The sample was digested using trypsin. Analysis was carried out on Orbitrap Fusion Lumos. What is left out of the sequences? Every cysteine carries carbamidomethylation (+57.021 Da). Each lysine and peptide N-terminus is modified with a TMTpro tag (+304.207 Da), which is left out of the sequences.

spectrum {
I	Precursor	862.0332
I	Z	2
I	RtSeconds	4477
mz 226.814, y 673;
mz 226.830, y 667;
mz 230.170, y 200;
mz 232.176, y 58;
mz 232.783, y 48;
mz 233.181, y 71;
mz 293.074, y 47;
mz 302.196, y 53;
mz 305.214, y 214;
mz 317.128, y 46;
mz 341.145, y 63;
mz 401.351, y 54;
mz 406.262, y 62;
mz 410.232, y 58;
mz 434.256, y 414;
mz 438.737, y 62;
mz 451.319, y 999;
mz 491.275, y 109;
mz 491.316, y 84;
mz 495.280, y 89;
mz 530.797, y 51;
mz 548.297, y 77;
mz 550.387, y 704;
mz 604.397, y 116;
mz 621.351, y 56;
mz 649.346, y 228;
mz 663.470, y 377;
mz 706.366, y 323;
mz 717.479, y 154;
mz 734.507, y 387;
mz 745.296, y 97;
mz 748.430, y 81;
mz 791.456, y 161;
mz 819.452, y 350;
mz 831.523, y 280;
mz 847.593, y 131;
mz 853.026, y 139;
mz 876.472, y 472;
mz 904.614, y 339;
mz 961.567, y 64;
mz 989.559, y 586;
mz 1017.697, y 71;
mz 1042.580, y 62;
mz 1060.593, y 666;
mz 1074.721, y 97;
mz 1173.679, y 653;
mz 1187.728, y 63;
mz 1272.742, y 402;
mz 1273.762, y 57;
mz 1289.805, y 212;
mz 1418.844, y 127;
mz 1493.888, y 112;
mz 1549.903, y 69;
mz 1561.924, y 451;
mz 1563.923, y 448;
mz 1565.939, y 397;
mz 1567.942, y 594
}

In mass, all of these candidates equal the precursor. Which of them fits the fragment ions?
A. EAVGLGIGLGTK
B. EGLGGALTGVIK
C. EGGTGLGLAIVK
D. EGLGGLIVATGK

The answer is C, EGGTGLGLAIVK. b and y ions with a match: 4 for A, 7 for B, 20 for C and 5 for D.

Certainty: 99%
Annotation:
- 451.32: y1
- 550.39: y2
- 1060.59: b9
- 1173.68: b10
- 989.56: b8
- 876.47: b7
- 434.26: b1
- 1272.74: b11
- 734.51: y4
- 663.47: y3
- 819.45: b6
- 904.61: y6
- 706.37: b5
- 649.35: b4
- 305.21: whole tag
- 1289.81: y11
- 791.46: a6
- 717.48: y4-17
- 853.03: p-18^2
- 847.59: y5
- 491.28: b2
- 1074.72: y8
- 548.30: b3
- 1017.70: y7
- 961.57: a8
- 406.26: a1
- 1042.58: b9-18
- 621.35: a4